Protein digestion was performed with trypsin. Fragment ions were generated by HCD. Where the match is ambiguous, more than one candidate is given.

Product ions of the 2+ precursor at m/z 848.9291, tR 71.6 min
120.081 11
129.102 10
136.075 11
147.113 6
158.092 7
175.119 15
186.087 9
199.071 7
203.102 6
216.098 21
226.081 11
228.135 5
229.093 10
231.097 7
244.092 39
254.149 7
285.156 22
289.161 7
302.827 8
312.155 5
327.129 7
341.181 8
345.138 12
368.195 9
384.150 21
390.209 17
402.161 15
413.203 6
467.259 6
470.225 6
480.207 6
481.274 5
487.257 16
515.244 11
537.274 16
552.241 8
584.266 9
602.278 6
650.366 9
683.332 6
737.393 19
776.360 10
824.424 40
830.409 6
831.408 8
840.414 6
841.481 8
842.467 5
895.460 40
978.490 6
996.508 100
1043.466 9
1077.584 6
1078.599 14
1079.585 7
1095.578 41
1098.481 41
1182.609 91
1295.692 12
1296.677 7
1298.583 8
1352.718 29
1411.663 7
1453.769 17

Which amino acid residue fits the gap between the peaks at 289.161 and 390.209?
Observed 101.048, residue mass 101.048, matched to threonine (T).

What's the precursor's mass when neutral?
The neutral mass is 1695.844 Da, from (m/z − 1.00728) × 2.

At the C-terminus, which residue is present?
Arginine [R].

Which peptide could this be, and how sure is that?
NETGLSVTASSLFTGGR
Match confidence: 0.99

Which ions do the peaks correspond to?
ion	m/z
imm(F)	120.081
y1-NH3+	158.092
y1+	175.119
ET-CO internal	203.102
a2+	216.098
b2-H2O+	226.081
ET internal	231.097
b2+	244.092
y3+	289.161
b3-H2O+	327.129
b3+	345.138
b4-H2O+	384.150
y4+	390.209
b4+	402.161
b5+	515.244
y5+	537.274
b6-H2O+	584.266
b6+	602.278
y6+	650.366
b7-H2O+	683.332
y7+	737.393
y8+	824.424
precursor-NH3++	840.414
y9+	895.460
y10-H2O+	978.490
y10+	996.508
y11+	1095.578
y12+	1182.609
y13+	1295.692
y14+	1352.718
y15+	1453.769

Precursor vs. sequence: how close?
m/z calculated: 848.9287. Resulting error: +0.5 ppm.

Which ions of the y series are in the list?
y1, y3, y4, y5, y6, y7, y8, y9, y10, y11, y12, y13, y14 and y15.

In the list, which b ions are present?
b2, b3, b4, b5 and b6.